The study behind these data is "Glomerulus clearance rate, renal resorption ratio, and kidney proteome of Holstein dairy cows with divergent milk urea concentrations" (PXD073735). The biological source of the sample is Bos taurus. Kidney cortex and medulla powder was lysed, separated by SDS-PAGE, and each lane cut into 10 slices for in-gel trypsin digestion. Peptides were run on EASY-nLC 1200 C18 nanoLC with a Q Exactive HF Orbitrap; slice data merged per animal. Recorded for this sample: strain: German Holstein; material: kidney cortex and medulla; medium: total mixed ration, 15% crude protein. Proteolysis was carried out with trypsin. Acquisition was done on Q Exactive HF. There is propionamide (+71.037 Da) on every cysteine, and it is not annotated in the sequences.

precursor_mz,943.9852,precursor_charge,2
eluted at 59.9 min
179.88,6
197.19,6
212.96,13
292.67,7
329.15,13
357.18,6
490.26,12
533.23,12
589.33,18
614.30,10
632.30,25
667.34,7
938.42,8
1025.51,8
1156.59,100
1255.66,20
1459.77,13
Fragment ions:
1156.59,y11
632.30,b7
1255.66,y12
589.33,y6
490.26,y5
667.34,internal-PNDLQV
357.18,b4
Leading candidate: AAVDAGFVPNDLQVGQTGK, 0.90
Modifications: none
Calculated monoisotopic mass: 1885.9534 Da
Precursor error: +1.3 ppm
Intensity explained: 67%
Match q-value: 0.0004
Order taken from the database: A1-D4, A5-F7, P9-Q13, G15-K19